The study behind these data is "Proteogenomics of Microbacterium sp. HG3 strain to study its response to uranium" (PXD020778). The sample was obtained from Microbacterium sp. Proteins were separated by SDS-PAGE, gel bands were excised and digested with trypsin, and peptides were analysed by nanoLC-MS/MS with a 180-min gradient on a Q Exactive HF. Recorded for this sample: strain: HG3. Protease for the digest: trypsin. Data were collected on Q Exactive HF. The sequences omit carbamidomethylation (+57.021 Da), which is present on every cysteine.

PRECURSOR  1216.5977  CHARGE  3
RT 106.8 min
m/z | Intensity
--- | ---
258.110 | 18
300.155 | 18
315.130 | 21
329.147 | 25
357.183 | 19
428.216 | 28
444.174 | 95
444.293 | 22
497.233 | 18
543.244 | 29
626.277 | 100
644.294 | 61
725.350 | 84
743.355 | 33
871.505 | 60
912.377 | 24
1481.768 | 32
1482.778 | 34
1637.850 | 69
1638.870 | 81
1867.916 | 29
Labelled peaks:
444.29 → y4
871.51 → y8
1481.77 → y14
1637.85 → y16
315.13 → b4
444.17 → b5
543.24 → b6
644.29 → b7
743.36 → b8
626.28 → b7-H2O
725.35 → b8-H2O
258.11 → internal GAE
300.16 → internal AEV
329.15 → internal AGAE
428.22 → internal NLAE
1482.78 → y14 isotope
Likeliest peptide: DAGAEVTVIGADPDGWNINDGVGSTHLDNLAEAVVR (90%)
Modified residues: none; Elemental formula: C155H243N45O57; Theoretical neutral mass: 3646.7499 Da; Error: +5.8 ppm; Backbone bonds with an ion: 9 of 35; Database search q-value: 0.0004